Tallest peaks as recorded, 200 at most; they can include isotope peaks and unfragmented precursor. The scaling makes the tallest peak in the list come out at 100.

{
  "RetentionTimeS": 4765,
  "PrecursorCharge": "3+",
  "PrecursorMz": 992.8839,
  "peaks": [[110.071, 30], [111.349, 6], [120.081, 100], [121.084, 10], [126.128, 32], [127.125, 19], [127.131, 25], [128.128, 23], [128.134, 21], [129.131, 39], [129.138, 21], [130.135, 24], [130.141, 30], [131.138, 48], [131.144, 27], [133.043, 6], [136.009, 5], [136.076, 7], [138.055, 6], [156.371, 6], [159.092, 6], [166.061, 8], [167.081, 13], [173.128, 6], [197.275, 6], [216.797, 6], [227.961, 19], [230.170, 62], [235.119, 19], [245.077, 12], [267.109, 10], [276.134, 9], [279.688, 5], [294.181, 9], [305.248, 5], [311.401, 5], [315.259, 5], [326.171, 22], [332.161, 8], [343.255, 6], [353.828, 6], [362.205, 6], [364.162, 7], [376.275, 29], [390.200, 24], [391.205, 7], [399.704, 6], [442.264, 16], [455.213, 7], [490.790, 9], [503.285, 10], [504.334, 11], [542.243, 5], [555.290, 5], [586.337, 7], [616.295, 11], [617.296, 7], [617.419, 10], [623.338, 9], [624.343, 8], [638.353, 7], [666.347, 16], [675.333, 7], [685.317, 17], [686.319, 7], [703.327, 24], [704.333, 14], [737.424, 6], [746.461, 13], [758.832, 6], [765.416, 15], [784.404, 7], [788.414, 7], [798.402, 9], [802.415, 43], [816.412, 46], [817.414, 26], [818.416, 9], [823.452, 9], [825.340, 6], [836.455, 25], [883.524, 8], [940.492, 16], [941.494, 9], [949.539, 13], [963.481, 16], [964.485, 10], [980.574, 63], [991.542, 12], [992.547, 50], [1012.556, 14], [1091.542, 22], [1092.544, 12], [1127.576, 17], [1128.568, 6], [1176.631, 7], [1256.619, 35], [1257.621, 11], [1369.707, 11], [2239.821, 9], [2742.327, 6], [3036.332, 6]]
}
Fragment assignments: 376.275 (y1 +K[+229.1629]); 504.334 (y2 +Q); 617.419 (y3 +I); 746.461 (y4 +E); 883.524 (y5 +H); 442.264 (y5²⁺); 980.574 (y6 +P); 490.790 (y6²⁺); 586.337 (b3 +[+229.1629]-QLD); 802.415 (b5 +ES); 1012.556 (b7 +PI); 1127.576 (b8 +D); 1256.619 (b9 +E); 1369.707 (b10 +I); 784.404 (b5-H2O); 326.171 (int PID); 364.162 (int PHE); 455.213 (int PIDE); 110.071 (Imm-H); 230.170 (whole tag); 126.128 (tag reporter); 127.125 (tag reporter); 127.131 (tag reporter); 128.128 (tag reporter); 128.134 (tag reporter); 129.131 (tag reporter); 129.138 (tag reporter); 130.135 (tag reporter); 130.141 (tag reporter); 131.138 (tag reporter); 131.144 (tag reporter); 1257.621 (b9 isotope)
First choice: [+229.1629]-QLDESPIDEIVVTNTIPHEIQK[+229.1629] (good, 95%)
Mods: a TMT 6/10/11-plex tag on the N-terminus and a TMT 6/10/11-plex tag on K22; Chemical formula: C126[13C]8H220N30[15N]2O43; Precursor mass error: +2.6 ppm; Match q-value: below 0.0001; Source protein: GH23275p (Dmel\CG2246, Q9VA53); Taxon: Drosophila melanogaster; Precursor neutral mass: 2975.630 Da; Order taken from the database: Q1-D3, E4-S5, P6-I7, V11-I16

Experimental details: Organism(s): Drosophila melanogaster. Recorded for this sample: material: embryos; time: 18-24 h after egg laying; extract: anti-HA immunoprecipitation; mixed conditions: BRWD3-HA IP and Oregon-R control IP, 3 replicates each. Cleavage enzyme: trypsin. Spectra were recorded on Orbitrap Fusion using HCD fragmentation.